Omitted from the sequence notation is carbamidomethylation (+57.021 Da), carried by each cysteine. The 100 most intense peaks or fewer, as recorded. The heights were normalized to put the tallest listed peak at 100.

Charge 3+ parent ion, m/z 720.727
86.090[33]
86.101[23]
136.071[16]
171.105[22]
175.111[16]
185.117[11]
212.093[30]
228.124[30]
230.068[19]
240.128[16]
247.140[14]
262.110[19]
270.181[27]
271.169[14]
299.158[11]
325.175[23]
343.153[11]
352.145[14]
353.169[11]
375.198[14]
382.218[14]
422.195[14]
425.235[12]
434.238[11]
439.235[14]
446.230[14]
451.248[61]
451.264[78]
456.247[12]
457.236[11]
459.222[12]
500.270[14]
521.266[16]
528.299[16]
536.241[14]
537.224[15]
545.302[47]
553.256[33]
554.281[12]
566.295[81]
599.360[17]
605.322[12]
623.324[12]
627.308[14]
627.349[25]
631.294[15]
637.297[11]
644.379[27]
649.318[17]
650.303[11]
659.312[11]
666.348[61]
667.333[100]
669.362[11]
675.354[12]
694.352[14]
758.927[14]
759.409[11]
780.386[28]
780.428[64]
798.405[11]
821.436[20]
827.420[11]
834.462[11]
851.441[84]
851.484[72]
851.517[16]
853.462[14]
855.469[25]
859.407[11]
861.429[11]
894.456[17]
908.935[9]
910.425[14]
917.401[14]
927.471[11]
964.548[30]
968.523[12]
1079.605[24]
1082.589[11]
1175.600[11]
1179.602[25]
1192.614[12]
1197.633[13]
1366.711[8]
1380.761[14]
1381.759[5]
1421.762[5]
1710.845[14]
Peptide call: VAVFNLPNLNNLAITN[Deamidated]YIR
Probability: 50%
Other possibilities: VAVFNLPNLNNLAITN[Deamidated]YLR [50%]
Precursor neutral mass: 2159.159 Da
Assignments for the first candidate: b3 at 270.18 | y5-18^2+ at 325.18 | y3-17 at 434.24 | y3 at 451.26 | y4 at 566.30 | b6-17 at 627.35 | b6 at 644.38 | y5-18 at 649.32 | y5-17 at 650.30 | y5 at 667.33 | y6 at 780.43 | b8 at 855.47 | y8 at 964.55 | b10 at 1082.59 | y10-17 at 1175.60 | b11-17 at 1179.60 | y10 at 1192.61 | b13 at 1380.76 | b13 iso1 at 1381.76

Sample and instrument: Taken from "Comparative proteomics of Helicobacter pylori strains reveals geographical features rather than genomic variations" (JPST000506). Sample details: organism: Helicobacter pylori. Peptides were produced with trypsin as the protease.